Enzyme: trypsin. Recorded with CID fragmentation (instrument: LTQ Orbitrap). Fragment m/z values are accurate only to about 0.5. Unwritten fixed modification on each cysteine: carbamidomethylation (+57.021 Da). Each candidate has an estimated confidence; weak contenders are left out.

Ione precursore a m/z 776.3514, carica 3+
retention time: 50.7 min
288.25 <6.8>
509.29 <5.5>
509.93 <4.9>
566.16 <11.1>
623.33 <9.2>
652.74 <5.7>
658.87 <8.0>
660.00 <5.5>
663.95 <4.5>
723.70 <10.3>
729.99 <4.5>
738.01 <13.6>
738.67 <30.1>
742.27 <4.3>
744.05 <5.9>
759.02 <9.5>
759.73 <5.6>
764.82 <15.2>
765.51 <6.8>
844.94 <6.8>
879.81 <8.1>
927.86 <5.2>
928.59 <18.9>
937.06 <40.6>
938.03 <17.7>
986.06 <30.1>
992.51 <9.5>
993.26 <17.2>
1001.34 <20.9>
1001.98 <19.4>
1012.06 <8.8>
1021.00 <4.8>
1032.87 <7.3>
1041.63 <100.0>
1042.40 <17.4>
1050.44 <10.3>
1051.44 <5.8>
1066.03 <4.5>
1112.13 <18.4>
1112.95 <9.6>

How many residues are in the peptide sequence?
Peptide length = 19 residues.

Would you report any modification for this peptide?
Yep: phosphorylation on S5.

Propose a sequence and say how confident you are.
1) NLEDS[+79.9663]DQEADIEEKITEIR (high, 99%)

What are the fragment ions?
288.25 is y2, 509.29 is y8^2+, 566.16 is y9^2+, 623.33 is y10^2+, 658.87 is y11^2+, 723.70 is y12^2+, 738.67 is y18^3+, 844.94 is y14^2+, 879.81 is y15-H3PO4^2+, 928.59 is y15^2+, 937.06 is y16-H3PO4^2+, 986.06 is y16^2+, 993.26 is b8-H2O, 1001.34 is y17-H3PO4^2+, 1041.63 is y17-H2O^2+, 1050.44 is y17^2+

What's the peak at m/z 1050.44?
Assignment for m/z 1050.44: y17^2+, i.e. the last 17 residues (EDSDQEADIEEKITEIR), charge 2+.

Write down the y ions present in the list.
y2, y8, y9, y10, y11, y12, y14, y15, y16, y17 and y18.

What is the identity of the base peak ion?
At m/z 1041.63 the ion is y17-H2O^2+, which denotes the last 17 residues (EDSDQEADIEEKITEIR), charge 2+ after loss of water.

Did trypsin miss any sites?
1 in total, after K14.